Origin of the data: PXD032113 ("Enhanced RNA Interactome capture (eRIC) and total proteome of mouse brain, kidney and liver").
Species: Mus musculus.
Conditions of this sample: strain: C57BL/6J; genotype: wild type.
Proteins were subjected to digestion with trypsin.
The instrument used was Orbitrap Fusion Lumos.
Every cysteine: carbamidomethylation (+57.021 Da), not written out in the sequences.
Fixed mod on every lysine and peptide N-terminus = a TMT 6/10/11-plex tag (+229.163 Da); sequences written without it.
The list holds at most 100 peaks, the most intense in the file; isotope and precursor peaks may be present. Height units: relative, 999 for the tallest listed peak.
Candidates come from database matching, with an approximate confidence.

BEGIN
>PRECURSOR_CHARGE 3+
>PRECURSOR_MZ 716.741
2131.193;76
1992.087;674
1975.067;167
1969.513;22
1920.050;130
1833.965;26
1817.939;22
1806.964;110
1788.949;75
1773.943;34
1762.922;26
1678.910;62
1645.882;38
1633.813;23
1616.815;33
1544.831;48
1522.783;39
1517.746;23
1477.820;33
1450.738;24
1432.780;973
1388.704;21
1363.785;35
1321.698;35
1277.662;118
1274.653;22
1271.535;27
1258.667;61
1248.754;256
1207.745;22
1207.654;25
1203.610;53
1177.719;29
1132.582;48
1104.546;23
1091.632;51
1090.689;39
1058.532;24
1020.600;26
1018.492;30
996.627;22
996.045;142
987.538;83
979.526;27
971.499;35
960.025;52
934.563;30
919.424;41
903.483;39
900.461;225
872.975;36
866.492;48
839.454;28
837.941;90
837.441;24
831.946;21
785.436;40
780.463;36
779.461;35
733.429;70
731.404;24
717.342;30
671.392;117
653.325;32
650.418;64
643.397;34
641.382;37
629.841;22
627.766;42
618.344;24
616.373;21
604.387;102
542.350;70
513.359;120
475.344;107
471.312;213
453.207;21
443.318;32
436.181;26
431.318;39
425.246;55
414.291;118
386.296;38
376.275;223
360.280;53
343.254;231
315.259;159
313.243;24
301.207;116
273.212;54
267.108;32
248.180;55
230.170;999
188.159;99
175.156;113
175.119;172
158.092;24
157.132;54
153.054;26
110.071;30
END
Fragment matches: y1 at 376.275, y2 at 475.344, y3 at 604.387, y4 at 733.429, y5 at 1090.689, y6 at 1177.719, y7 at 1248.754, y8 at 1363.785, y9 at 1477.820, y11++ at 839.454, y12++ at 903.483, b1 at 343.254, b2 at 471.312, b3 at 542.350, b4 at 671.392, b5 at 785.436, b6 at 900.461, b7 at 971.499, b8 at 1058.532, b10 at 1544.831, b11++ at 837.441, y7-NH3++ at 616.373, y12-NH3 at 1788.949, a1 at 315.259, a2 at 443.318, a4 at 643.397, whole tag at 230.170
Peptide matches:
1) LQAENDASKEEVK (0.99)
Chemical formula: C84[13C]12H161N20[15N]3O31; Monoisotopic mass: 2147.2042 Da; Intensity explained: 39%; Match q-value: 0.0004; Protein: Kinesin-1 heavy chain (Kif5b, Q61768); Protein positions: 477-489; Precursor neutral mass: 2147.201 Da; Stretches of unproven order: none